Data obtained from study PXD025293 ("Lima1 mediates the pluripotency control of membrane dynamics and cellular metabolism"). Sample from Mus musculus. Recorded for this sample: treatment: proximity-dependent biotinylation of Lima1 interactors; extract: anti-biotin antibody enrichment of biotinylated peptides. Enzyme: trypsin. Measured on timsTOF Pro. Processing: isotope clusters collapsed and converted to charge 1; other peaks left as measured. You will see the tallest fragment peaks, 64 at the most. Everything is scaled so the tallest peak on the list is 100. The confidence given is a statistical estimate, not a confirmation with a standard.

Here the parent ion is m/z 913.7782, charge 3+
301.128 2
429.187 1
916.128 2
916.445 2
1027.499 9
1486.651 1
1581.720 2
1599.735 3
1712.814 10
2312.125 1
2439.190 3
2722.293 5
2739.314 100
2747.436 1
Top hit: YHQFIVEC(cam)HGNTLLPQFLGM(ox)YR, probability 0.60
Measured neutral mass: 2738.313 Da
Identified fragments:
301.128 2 b2+
429.187 1 b3+
916.128 2 unassigned
916.445 2 unassigned
1027.499 9 y8+
1486.651 1 b12+
1581.720 2 b13-H2O+
1599.735 3 b13+
1712.814 10 b14+
2312.125 1 unassigned
2439.190 3 y20+
2722.293 5 unassigned
2739.314 100 precursor+
2747.436 1 unassigned